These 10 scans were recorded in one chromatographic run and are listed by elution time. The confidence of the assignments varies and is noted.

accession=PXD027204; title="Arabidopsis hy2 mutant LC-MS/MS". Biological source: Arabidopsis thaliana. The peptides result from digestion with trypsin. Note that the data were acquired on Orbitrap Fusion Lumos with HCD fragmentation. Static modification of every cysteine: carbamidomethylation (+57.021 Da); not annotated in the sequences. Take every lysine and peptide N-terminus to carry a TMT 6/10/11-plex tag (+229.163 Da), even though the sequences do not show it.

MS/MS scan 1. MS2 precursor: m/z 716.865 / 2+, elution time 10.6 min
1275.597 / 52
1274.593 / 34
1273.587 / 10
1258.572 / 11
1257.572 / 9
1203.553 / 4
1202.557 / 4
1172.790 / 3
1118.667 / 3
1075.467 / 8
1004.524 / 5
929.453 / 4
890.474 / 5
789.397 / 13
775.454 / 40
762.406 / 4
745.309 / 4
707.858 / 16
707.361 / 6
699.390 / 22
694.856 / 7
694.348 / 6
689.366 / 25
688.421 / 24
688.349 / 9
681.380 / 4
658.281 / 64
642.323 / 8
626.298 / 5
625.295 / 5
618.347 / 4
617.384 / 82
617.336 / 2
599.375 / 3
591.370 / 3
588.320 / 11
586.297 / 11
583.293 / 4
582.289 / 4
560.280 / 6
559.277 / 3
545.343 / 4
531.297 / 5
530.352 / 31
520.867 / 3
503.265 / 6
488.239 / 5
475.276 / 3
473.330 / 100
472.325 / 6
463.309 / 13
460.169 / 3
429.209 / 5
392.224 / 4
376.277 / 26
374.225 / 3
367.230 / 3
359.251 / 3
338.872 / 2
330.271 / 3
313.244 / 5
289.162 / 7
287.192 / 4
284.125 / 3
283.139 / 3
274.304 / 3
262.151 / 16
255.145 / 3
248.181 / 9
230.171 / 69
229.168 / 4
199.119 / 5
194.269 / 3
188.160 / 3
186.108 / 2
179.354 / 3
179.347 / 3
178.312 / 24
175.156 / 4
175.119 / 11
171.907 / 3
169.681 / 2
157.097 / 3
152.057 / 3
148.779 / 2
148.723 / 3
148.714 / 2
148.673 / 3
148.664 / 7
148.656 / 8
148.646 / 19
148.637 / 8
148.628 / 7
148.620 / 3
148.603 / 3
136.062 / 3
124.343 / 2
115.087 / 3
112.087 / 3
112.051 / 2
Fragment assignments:
230.171,tag ion
262.151,y2
789.397,b6
175.119,y1
688.349,b5
642.323,y6
503.265,b3
626.298,y6-NH3 M+1
625.295,y6-NH3
287.192,b1
475.276,a3
374.225,b2
112.087,immonium R-NH3
Candidate peptides: {"GSEGQTPPGESR at M+2": "80%", "anything else": "20%"}

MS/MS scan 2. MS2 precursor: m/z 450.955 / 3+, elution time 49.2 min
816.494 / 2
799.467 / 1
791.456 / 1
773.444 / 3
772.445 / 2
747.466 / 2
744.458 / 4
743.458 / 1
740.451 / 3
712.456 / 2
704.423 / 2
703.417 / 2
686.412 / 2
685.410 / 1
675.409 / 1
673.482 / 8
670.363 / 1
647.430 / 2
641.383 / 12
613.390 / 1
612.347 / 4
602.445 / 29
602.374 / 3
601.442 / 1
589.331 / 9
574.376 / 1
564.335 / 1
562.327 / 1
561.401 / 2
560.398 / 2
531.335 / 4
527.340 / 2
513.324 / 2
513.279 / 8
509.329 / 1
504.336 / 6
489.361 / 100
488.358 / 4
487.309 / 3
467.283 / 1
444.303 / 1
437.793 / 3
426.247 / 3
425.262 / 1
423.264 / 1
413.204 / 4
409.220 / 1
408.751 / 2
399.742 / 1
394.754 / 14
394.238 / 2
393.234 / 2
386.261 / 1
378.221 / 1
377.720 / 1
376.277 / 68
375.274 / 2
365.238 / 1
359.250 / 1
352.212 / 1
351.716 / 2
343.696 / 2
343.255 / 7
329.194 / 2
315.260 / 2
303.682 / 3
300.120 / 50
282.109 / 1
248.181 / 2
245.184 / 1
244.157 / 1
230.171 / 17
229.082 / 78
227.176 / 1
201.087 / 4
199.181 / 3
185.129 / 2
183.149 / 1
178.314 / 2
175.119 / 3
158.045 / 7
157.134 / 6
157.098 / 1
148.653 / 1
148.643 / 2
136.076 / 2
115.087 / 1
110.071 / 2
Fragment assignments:
489.361,y2
376.277,y1
230.171,tag ion
343.255,b1
531.335,b3
602.374,b4
773.444,b6-H2O M+1
561.401,y3 M+1
560.398,y3
647.430,y4
704.423,b5 M+1
315.260,a1
703.417,b5
772.445,b6-H2O
513.324,b3-H2O
686.412,b5-H2O M+1
444.303,b2
685.410,b5-H2O
574.376,a4
359.250,y1-NH3
245.184,y2++
Candidate peptides: {"ITSATSAIK at M+1": "99%"}
Modifications: only the fixed ones

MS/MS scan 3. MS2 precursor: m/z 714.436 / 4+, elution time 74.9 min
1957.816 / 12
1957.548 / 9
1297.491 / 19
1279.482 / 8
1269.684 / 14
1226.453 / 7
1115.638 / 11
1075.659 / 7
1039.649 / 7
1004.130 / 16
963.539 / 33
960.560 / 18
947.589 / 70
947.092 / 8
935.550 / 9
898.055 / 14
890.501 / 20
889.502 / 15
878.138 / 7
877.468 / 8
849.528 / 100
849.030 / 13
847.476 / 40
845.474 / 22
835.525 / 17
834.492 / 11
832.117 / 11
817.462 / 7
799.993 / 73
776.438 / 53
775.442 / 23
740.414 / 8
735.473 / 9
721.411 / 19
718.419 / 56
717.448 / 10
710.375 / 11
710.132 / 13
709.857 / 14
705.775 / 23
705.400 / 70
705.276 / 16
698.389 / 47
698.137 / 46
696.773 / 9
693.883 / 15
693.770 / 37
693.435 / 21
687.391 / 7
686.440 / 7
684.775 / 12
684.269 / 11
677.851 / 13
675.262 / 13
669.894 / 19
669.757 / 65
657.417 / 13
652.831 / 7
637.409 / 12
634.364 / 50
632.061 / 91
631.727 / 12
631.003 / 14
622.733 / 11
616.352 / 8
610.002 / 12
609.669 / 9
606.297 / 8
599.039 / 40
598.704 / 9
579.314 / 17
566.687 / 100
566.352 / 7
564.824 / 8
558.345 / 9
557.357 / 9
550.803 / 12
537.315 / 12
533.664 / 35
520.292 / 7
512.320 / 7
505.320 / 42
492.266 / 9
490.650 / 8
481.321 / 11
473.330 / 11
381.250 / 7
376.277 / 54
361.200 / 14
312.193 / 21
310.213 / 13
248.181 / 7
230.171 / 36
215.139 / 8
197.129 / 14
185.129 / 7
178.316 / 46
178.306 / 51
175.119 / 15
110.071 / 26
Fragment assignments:
849.528,b9++
566.687,b9+++
632.061,b11+++
799.993,b8++
947.589,b11++
705.400,y4
669.757,b12+++
376.277,y1
776.438,y5
634.364,y3
505.320,y2
847.476,y6
599.039,b10+++
693.770,b13+++ M+1
230.171,tag ion
533.664,b8+++
693.435,b13+++
960.560,y7
1004.130,b12++
898.055,b10++
197.129,internal PV
310.213,internal PVL
637.409,b5++
735.473,b7++
558.345,internal EAK
490.650,b7+++
616.352,y3-H2O
381.250,internal PVLA
1039.649,b13++
687.391,y4-H2O
185.129,internal LA
Candidate peptides: {"KEEAKPVEVPVLAAAEEK at M+1": "99%"}
Modifications: only the fixed ones

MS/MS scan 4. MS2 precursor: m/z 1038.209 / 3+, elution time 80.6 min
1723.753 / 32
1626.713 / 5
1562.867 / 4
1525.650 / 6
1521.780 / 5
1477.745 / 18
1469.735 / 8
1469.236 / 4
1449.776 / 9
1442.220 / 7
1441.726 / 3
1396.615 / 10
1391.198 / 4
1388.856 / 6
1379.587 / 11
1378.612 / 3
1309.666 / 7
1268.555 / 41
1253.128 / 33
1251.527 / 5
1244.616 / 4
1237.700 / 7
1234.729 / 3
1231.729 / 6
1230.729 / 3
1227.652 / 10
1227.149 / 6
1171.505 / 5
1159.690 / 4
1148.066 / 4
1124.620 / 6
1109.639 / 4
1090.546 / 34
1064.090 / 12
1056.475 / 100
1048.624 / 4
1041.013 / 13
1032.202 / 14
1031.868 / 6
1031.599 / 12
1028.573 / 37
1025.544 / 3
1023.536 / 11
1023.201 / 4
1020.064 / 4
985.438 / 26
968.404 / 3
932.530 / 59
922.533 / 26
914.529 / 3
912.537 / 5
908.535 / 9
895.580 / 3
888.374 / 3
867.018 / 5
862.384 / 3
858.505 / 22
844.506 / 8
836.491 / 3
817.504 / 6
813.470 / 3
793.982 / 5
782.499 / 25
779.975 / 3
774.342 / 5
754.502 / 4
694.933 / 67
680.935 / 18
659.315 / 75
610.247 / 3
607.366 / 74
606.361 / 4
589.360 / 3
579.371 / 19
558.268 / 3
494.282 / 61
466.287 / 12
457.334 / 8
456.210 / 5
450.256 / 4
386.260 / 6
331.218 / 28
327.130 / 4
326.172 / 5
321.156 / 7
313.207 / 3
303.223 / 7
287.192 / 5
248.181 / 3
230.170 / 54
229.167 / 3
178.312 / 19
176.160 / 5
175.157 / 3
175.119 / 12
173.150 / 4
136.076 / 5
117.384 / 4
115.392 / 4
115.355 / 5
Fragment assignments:
1056.475,y9
659.315,y5
607.366,b3
694.933,b8++
494.282,b2
932.530,b6
230.170,tag ion
1268.555,y11
1028.573,b14++
1090.546,y17++
1253.128,y20++
1723.753,y15
331.218,b1
985.438,y8
922.533,b12++
782.499,internal PLDVK
858.505,b11++
579.371,a3
1032.202,precursor-NH3+++
1041.013,y16++
1064.090,b15++
1031.599,b7
175.119,y1
466.287,a2
1379.587,y12-NH3
1227.652,b18++ M+1
1396.615,y12
457.334,internal VK
303.223,a1
321.156,y2-NH3
1309.666,y21++
1031.868,precursor-H2O+++
1388.856,b8
1525.650,y13
1227.149,b18++
817.504,b5
456.210,internal PTEQ
774.342,y6
1626.713,y14
326.172,internal PLD
1171.505,y10
793.982,b10++
136.076,immonium Y
1251.527,y11-NH3
327.130,internal PND
1020.064,b14-NH3++
1391.198,y22++
1148.066,y18++
1244.616,y20-NH3++
558.268,y4
610.247,internal PDAPND
862.384,y15++
968.404,y8-NH3
589.360,b3-H2O
1378.612,y12-H2O
Candidate peptides: {"TYLPLDVKPTEQPDAPNDTGYYR at M+1": "99%"}
Modifications: only the fixed ones

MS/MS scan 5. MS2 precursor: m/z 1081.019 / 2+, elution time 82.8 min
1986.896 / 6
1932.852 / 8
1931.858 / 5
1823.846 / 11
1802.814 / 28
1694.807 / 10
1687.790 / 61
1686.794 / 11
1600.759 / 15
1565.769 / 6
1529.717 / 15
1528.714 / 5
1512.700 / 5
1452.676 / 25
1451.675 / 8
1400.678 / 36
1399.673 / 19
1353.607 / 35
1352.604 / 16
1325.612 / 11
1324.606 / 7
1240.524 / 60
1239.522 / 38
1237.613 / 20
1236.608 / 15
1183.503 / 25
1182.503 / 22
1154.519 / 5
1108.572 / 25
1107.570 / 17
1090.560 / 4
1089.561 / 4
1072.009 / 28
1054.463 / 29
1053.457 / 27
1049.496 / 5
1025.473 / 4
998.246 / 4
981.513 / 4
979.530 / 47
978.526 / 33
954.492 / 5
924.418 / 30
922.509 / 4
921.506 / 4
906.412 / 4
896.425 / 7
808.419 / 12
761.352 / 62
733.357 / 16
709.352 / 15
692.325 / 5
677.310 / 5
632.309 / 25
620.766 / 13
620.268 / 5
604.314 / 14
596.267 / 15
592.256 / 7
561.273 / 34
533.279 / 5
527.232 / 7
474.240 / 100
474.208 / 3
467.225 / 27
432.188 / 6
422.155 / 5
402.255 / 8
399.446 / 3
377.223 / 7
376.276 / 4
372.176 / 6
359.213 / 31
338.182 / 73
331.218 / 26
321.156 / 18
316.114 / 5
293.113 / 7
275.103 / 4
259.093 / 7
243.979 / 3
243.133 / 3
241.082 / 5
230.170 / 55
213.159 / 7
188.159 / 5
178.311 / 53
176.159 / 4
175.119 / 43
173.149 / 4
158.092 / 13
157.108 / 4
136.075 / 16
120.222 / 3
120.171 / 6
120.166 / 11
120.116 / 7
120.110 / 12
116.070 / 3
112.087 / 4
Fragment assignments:
474.240,b2
338.182,y2
761.352,b5
1687.790,y14 M+1
1240.524,b9 M+1
230.170,tag ion
979.530,y8 M+1
175.119,y1
1239.522,b9
1400.678,y11 M+1
1353.607,b10 M+1
561.273,b3
978.526,y8
359.213,b1
924.418,b6
1054.463,b7 M+1
1072.009,precursor-NH3++
467.225,y3
1053.457,b7
331.218,a1
1452.676,b11 M+1
1108.572,y9 M+1
1183.503,b8 M+1
632.309,b4
1182.503,b8
1237.613,y10 M+1
1399.673,y11
321.156,y2-NH3
1107.570,y9
733.357,a5
1352.604,b10
136.075,immonium Y
1529.717,y12 M+1
596.267,y4
1236.608,y10
709.352,y5
604.314,a4
158.092,y1-NH3
808.419,y6
1686.794,y14
1325.612,a10 M+1
1451.675,b11
1324.606,a10
896.425,a6
259.093,internal EE
293.113,internal EY
213.159,internal IV
372.176,internal LEE
1528.714,y12
316.114,internal EEG
533.279,a3
241.082,internal EE-H2O
692.325,y5-NH3
422.155,internal EYE
1090.560,y9-H2O M+1
922.509,y7 M+1
921.506,y7
275.103,internal EY-H2O
906.412,b6-H2O
1089.561,y9-H2O
157.108,y1-H2O
112.087,immonium R-NH3
243.133,internal LE
Candidate peptides: {"EDSAEYEEGIVLEEYR at M+1": "99%"}
Modifications: only the fixed ones

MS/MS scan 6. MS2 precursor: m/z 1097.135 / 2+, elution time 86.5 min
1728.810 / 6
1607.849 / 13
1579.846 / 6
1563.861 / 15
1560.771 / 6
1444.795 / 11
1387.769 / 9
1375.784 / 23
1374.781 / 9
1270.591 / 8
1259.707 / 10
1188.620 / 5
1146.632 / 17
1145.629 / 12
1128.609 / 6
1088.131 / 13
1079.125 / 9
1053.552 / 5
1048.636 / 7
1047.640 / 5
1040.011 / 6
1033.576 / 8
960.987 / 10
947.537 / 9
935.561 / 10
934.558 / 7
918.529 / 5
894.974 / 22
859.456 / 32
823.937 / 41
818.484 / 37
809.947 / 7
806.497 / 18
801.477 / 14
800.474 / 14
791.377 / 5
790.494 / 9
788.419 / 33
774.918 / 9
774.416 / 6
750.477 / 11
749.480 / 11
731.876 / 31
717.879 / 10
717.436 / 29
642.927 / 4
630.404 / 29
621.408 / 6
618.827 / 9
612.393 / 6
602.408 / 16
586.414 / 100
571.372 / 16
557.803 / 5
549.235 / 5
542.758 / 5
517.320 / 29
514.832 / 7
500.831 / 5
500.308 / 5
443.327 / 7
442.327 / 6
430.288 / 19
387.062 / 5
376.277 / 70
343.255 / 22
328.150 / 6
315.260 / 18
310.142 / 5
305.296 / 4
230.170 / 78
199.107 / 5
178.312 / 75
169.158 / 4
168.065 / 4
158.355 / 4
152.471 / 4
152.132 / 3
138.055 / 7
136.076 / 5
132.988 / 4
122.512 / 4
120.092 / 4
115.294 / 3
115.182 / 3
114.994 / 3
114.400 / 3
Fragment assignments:
586.414,y3
230.170,tag ion
376.277,y1
818.484,b6
517.320,b3
717.436,b5
630.404,b4
1375.784,y10 M+1
343.255,b1
430.288,b2
806.497,y5
315.260,a1
1146.632,b9 M+1
602.408,a4
800.474,b6-H2O
801.477,b6-H2O M+1
1088.131,precursor-NH3++
1145.629,b9
750.477,y4 M+1
749.480,y4
935.561,y6 M+1
1374.781,y10
790.494,a6
934.558,y6
1048.636,y7 M+1
612.393,b4-H2O
328.150,internal PTE
1047.640,y7
310.142,internal PTE-H2O
136.076,immonium Y
Candidate peptides: {"LSSISTPTEIQGYPIK at M+1": "95%"}
Modifications: only the fixed ones

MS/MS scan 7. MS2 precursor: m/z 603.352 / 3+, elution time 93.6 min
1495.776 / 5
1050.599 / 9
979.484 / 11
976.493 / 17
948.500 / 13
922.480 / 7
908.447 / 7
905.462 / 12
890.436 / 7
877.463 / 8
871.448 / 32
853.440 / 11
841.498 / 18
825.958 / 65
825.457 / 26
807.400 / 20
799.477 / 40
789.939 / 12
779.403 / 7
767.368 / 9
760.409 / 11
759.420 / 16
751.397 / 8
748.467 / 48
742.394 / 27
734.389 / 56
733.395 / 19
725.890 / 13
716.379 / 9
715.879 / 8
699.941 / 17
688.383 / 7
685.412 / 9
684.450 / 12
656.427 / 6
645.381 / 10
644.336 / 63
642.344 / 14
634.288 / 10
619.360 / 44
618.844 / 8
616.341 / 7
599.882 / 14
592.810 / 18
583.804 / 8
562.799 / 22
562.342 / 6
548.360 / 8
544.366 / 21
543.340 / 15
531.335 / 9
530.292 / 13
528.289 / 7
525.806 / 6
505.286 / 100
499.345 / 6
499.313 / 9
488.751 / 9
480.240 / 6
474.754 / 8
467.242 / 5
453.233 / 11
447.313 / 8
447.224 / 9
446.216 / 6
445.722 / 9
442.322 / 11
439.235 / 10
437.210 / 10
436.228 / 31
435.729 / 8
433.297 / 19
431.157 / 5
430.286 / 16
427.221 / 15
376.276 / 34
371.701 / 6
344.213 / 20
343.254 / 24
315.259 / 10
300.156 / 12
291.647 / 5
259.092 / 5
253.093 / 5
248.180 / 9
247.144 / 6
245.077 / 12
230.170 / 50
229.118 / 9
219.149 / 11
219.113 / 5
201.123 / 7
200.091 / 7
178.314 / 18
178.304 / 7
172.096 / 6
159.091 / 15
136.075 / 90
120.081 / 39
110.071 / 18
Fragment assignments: nothing assigned
Candidate peptides: no reliable match

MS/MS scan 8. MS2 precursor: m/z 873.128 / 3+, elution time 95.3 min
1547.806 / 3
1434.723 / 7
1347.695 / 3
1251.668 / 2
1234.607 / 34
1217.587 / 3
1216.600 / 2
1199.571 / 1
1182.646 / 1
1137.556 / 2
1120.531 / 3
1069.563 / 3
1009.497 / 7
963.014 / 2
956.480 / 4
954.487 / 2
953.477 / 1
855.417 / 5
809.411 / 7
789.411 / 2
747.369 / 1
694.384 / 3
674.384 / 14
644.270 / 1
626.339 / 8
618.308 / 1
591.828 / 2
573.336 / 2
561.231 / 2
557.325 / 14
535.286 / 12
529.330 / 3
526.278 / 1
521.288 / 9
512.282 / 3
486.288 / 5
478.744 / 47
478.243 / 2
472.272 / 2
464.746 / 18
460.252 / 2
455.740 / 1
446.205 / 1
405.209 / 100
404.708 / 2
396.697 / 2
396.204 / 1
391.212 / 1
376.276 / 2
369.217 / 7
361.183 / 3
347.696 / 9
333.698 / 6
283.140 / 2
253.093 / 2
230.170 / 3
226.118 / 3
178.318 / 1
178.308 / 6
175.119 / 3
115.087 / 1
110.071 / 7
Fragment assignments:
405.209,b6++
478.744,b7++
1234.607,y11
557.325,b4
674.384,y6
535.286,b8++
347.696,b5++
626.339,b10-H2O++
809.411,b6
1434.723,y13
110.071,immonium H
1009.497,y9
486.288,b3
956.480,b7
1547.806,y14
230.170,tag ion
175.119,y1
361.183,y3
226.118,internal PQ
1069.563,b8
1217.587,y11-NH3
694.384,b5
1347.695,y12
529.330,a4
1120.531,y10-NH3
1137.556,y10
253.093,internal HD
789.411,y7
1216.600,y11-H2O
561.231,internal PQGYD
396.697,b6-NH3++
283.140,internal PQG
460.252,y4
573.336,y5
591.828,b9++
1251.668,b10-H2O
446.205,internal PQGY
1182.646,b9
526.278,b8-H2O++
396.204,b6-H2O++
953.477,y17-NH3++
Candidate peptides: {"AANAHDFIISLPQGYDTLVGER at M+1": "99%"}
Modifications: only the fixed ones

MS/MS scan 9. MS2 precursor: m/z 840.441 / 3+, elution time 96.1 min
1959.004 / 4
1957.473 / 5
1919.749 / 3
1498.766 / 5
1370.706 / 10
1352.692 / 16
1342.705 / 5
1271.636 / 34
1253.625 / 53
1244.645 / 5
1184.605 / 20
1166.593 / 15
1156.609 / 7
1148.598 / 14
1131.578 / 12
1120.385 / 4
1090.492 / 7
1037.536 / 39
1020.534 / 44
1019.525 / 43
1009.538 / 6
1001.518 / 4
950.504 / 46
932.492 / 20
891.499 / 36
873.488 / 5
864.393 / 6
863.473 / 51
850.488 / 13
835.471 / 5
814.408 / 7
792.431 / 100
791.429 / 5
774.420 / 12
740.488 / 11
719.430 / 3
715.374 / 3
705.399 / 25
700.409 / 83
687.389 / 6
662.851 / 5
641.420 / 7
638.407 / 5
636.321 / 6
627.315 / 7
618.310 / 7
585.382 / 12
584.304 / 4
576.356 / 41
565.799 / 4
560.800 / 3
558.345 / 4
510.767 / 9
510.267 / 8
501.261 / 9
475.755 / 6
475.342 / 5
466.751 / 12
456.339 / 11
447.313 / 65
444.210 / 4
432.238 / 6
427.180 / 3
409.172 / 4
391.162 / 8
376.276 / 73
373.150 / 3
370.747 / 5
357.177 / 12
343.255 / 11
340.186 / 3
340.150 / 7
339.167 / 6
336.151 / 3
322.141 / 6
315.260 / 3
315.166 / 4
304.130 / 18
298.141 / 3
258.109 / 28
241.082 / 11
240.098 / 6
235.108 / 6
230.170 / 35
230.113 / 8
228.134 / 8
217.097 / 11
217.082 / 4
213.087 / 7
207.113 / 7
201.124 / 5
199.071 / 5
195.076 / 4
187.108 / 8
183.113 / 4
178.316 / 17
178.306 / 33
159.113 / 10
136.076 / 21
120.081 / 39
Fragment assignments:
792.431,y5
700.409,b4
376.276,y1
447.313,y2
1253.625,b9-H2O
863.473,b5
950.504,b6
1020.534,y7
1019.525,b7-H2O
576.356,y3
1037.536,b7
120.081,immonium F
891.499,y6
230.170,tag ion
1271.636,b9
258.109,internal QE
705.399,y4
136.076,immonium Y
932.492,b6-H2O
1184.605,b8
304.130,internal SSF-H2O
1352.692,b10-H2O
1166.593,b8-H2O
1148.598,y8
357.177,internal VQE
774.420,y5-H2O
585.382,b3
1131.578,y8-NH3
343.255,b1
456.339,b2
217.097,internal SF-H2O
159.113,internal SV-CO
1370.706,b10
230.113,internal QE-CO
187.108,internal SV
228.134,internal VQ
207.113,internal SF-CO
1156.609,a8
687.389,y4-H2O
240.098,internal QE-H2O
1009.538,a7
235.108,internal SF
339.167,internal VQE-H2O
322.141,internal SSF
1498.766,b11
1342.705,a10
873.488,y6-H2O
199.071,internal SE-H2O
217.082,internal SE
409.172,internal SSFS
558.345,y3-H2O
315.166,internal SVQ
565.799,y8-H2O++
444.210,internal SVQE
315.260,a1
Candidate peptides: {"ILEDYSSFSVQEVSEEAK at M+1": "99%"}
Modifications: only the fixed ones

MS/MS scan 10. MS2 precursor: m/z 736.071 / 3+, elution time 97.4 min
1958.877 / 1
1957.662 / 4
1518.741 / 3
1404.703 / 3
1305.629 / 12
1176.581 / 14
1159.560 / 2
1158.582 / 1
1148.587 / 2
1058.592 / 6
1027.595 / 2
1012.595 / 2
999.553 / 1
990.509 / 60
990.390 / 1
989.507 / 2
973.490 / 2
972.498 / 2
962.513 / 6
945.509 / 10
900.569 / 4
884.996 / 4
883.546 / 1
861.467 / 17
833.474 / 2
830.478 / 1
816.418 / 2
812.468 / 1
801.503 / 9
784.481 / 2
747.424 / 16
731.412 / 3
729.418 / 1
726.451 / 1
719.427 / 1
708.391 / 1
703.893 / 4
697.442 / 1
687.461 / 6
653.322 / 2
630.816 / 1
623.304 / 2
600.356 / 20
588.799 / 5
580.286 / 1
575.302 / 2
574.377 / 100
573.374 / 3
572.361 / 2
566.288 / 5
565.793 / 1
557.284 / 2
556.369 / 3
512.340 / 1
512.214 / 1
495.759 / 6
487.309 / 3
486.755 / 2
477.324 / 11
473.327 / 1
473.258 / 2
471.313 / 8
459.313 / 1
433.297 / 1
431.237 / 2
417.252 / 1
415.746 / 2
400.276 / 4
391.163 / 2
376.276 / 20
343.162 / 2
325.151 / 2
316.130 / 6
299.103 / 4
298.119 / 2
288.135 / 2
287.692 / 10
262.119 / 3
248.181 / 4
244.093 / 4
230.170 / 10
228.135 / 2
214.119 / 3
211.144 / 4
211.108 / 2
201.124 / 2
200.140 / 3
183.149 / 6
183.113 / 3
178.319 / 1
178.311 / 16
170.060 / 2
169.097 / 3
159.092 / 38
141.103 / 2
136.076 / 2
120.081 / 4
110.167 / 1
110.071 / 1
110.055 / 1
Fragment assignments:
574.377,y3
990.509,b7
159.092,immonium W
600.356,b4
376.276,y1
861.467,b6
747.424,b5
1176.581,b8
1305.629,b9
477.324,y2
230.170,tag ion
287.692,y3++
801.503,y5
471.313,b3
316.130,internal EW
687.461,y4
183.149,internal IP-CO
962.513,a7
120.081,immonium F
244.093,internal NE
211.144,internal IP
400.276,b2
900.569,y6
214.119,internal VN
1518.741,b11
556.369,y3-H2O
262.119,internal FN
200.140,internal NI-CO
1404.703,b10
1148.587,a8
298.119,internal EW-H2O
1159.560,b8-NH3
288.135,internal EW-CO
784.481,y5-NH3
972.498,b7-H2O
391.163,internal EFN
325.151,internal EVN-H2O
572.361,a4
343.162,internal EVN
973.490,b7-NH3
228.135,internal NI
833.474,a6
1012.595,y7-NH3
883.546,y6-NH3
729.418,b5-H2O
459.313,y2-H2O
719.427,a5
1158.582,b8-H2O
Candidate peptides: {"GLAEFNEWEVNIPTK at M+1": "99%"}
Modifications: only the fixed ones